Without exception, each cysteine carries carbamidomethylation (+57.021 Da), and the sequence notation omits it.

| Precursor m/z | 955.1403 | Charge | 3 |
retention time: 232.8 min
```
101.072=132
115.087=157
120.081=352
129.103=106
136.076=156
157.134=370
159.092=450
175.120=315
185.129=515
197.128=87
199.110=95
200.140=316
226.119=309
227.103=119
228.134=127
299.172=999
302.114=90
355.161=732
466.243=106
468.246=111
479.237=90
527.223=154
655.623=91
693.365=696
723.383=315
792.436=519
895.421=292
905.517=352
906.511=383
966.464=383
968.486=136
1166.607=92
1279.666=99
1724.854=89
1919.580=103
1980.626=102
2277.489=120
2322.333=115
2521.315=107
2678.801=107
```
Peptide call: ALNIPEQLPQWDMCNFLVNLQYR picked at isotope +1
ID confidence: strong, 85%
Other possibilities: something else (very weak, 15%)
Modifications: only the fixed ones
Elemental formula: C129H196N34O36S2
Calculated mass: 2861.3993 Da
Backbone bonds with an ion: 7 of 22
Protein's organism: Homo sapiens
Annotation: 101.072 immonium Q, 120.081 immonium F, 136.076 immonium Y, 157.134 a2, 159.092 immonium W, 175.120 y1, 185.129 b2, 199.110 internal-PE-CO, 200.140 internal-LN-CO, 226.119 internal-PQ, 227.103 internal-PE, 228.134 internal-LN, 299.172 b3, 302.114 internal-WD, 355.161 internal-PEQ, 466.243 y3, 468.246 internal-IPEQ, 527.223 internal-PQWD, 693.365 y5, 792.436 y6, 905.517 y7

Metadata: organism=Homo sapiens. Sample conditions: strain: HUVEC (primary human umbilical vein endothelial cells); material: endothelial cells; extract: cytoplasmic protein fraction; treatment: untreated control; method: Q Exactive, data-dependent acquisition, label-free. Proteolytic enzyme: trypsin. Fragmented by HCD.